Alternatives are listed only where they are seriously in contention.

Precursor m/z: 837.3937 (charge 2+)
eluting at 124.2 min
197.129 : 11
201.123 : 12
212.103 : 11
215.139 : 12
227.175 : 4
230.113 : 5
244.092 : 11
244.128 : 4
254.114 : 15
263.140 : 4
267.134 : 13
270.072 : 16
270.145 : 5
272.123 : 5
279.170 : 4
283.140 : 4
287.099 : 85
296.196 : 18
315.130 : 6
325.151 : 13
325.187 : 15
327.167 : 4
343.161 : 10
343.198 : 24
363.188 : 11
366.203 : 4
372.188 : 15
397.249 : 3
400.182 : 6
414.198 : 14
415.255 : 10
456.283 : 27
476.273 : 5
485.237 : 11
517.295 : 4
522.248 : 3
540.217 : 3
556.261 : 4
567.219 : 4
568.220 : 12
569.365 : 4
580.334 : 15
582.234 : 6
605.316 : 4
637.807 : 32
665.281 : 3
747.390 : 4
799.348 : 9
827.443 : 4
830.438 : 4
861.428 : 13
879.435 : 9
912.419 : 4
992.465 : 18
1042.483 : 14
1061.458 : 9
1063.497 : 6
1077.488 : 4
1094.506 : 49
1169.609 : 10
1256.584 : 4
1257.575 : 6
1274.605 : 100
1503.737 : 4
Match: (carb)-QDLPNAMNAAEITDK
Match probability: 99%
Also possible: none
PTMs: carbamylation on the N-terminus
Formula: C68H112N20O27S
Calculated mass: 1672.7726 Da
Precursor error: +0.1 ppm
Bonds covered: 8 of 14
Assigned peaks: 1274.605 is y12; 287.099 is b2; 637.807 is y12^2; 992.465 is y9; 270.072 is b2-NH3; 325.187 is internal LPN; 254.114 is internal AAE-H2O; 372.188 is a3; 861.428 is y8; 215.139 is internal IT; 197.129 is internal IT-H2O; 212.103 is internal PN; 363.188 is y3; 400.182 is b3; 1257.575 is y12-NH3; 272.123 is internal AAE; 476.273 is y4; 283.140 is internal PNA; 1256.584 is y12-H2O; 747.390 is y7; 605.316 is y5; 244.128 is y2-H2O

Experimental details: Taxon: Homo sapiens. Experimental condition: run type: fraction series; material: cell lysate tryptic digest; method: 2D SCX-RP UHPLC-MS/MS, long gradients; fraction: SCX flow-through. Protein digestion was performed with trypsin. Fragmentation: HCD.